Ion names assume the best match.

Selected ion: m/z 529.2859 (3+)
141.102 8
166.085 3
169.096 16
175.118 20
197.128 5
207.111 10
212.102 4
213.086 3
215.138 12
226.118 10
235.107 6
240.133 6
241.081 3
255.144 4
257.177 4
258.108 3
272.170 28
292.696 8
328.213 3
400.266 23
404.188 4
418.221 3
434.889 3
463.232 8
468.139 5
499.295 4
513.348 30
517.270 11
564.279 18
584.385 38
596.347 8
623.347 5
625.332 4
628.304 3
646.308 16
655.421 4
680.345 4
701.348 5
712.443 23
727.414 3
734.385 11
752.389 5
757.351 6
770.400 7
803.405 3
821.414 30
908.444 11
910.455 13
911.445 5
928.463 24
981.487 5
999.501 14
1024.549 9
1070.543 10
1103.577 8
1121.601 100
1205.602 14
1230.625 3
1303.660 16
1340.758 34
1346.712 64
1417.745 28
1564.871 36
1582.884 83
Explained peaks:
175.118 → y(1)
272.170 → y(2)
1024.549 → y(9)
1121.601 → y(10)
625.332 → y(11)++
1346.712 → y(12)
1417.745 → y(13)
169.096 → b(2)
240.133 → b(3)
255.144 → y(2)-NH3
141.102 → a(2)
Interpretation: APAPQPPSLPDRSPR (near certain)
Monoisotopic mass: 1584.8372 Da; Mass error: -0.9 ppm; Share of listed intensity explained: 31%; Bonds covered: 7 of 14; Measured neutral mass: 1584.836 Da; Residues the ladder does not order: A1-P2, P7-S13

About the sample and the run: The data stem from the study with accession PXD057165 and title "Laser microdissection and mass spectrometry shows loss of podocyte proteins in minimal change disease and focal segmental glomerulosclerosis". This sample is of Homo sapiens origin. Experimental condition: material: kidney glomeruli (laser-microdissected, FFPE biopsy); clinical group: control (time zero kidney transplant). Proteins were digested with trypsin. Data were collected on Q Exactive.